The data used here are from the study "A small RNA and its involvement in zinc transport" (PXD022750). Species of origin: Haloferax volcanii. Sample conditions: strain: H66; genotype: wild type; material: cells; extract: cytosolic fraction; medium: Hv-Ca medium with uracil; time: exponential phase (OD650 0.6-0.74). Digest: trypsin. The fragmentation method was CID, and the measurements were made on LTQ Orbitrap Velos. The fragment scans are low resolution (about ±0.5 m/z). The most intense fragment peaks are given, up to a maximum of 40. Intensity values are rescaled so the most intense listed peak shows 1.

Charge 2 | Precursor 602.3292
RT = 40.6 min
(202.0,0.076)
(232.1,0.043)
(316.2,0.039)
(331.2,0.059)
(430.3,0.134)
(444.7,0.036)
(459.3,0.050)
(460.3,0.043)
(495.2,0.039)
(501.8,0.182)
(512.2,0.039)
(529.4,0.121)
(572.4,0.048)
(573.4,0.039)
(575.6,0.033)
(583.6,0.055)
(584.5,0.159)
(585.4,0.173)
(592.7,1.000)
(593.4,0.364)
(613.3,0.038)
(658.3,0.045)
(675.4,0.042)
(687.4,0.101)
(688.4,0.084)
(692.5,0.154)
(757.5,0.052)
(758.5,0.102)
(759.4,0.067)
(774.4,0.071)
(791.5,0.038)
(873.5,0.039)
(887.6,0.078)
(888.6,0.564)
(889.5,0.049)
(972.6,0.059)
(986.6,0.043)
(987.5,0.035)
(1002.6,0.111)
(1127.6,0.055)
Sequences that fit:
1) SNNPVYVVVGR, 0.99
Monoisotopic mass: 1202.6408 Da
Matched intensity: 50%
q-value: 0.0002
Protein: Probable cobalt-precorrin-6B C(15)-methyltransferase (decarboxylating) (cbiT, A0A6C0UQV2)
Protein's organism: Haloferax volcanii
Peak assignments:
(202.0,0.076) (b2)
(232.1,0.043) (y2)
(316.2,0.039) (b3)
(331.2,0.059) (y3)
(430.3,0.134) (y4)
(444.7,0.036) (none)
(459.3,0.050) (none)
(460.3,0.043) (none)
(495.2,0.039) (b5-NH3)
(501.8,0.182) (y9^2)
(512.2,0.039) (b5)
(529.4,0.121) (y5)
(572.4,0.048) (none)
(573.4,0.039) (none)
(575.6,0.033) (none)
(583.6,0.055) (none)
(584.5,0.159) (none)
(585.4,0.173) (none)
(592.7,1.000) (none)
(593.4,0.364) (precursor-H2O^2)
(613.3,0.038) (none)
(658.3,0.045) (b6-NH3)
(675.4,0.042) (none)
(687.4,0.101) (none)
(688.4,0.084) (none)
(692.5,0.154) (y6)
(757.5,0.052) (b7-NH3)
(758.5,0.102) (none)
(759.4,0.067) (none)
(774.4,0.071) (b7)
(791.5,0.038) (y7)
(873.5,0.039) (b8)
(887.6,0.078) (none)
(888.6,0.564) (y8)
(889.5,0.049) (y8 13C)
(972.6,0.059) (b9)
(986.6,0.043) (none)
(987.5,0.035) (none)
(1002.6,0.111) (y9)
(1127.6,0.055) (none)